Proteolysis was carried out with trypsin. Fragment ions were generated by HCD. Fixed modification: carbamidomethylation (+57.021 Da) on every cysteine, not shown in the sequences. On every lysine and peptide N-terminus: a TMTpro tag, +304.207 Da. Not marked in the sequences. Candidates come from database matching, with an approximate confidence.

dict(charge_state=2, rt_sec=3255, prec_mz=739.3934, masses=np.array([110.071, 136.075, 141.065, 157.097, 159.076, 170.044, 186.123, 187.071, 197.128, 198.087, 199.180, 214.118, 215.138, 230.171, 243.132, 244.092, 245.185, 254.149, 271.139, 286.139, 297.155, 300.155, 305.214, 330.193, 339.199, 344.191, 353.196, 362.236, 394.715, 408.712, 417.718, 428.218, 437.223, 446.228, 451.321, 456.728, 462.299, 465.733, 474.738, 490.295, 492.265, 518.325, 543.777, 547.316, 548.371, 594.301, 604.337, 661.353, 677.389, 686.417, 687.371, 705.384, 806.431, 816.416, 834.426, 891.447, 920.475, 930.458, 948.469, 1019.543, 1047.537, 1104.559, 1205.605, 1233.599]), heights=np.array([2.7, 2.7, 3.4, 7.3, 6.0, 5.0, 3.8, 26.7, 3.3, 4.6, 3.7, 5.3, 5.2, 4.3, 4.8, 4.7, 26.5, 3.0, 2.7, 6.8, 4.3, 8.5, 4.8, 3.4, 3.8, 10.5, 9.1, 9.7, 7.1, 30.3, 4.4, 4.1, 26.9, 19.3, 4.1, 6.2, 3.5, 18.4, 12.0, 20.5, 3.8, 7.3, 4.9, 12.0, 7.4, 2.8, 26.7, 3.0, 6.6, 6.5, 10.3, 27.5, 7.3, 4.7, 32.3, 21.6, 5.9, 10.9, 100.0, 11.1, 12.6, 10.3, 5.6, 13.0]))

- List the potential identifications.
  GQGGTEGGVGELI, near certain, 99%

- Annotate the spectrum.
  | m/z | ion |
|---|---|
| 141.07 | internal-GT-H2O |
| 157.10 | internal-GV |
| 159.08 | internal-GT |
| 187.07 | internal-EG |
| 214.12 | internal-GGV |
| 215.14 | internal-EL-CO |
| 243.13 | internal-EL |
| 244.09 | internal-EGG |
| 245.19 | y2 |
| 271.14 | internal-GGVG |
| 286.14 | internal-VGE |
| 300.16 | internal-GEL |
| 305.21 | whole tag |
| 362.24 | b1 |
| 462.30 | a2 |
| 490.30 | b2 |
| 547.32 | b3 |
| 604.34 | b4 |
| 677.39 | a5 |
| 687.37 | b5-H2O |
| 705.38 | b5 |
| 806.43 | a6 |
| 816.42 | b6-H2O |
| 834.43 | b6 |
| 891.45 | b7 |
| 920.48 | a8 |
| 930.46 | b8-H2O |
| 948.47 | b8 |
| 1019.54 | a9 |
| 1047.54 | b9 |
| 1104.56 | b10 |
| 1205.61 | a11 |
| 1233.60 | b11 |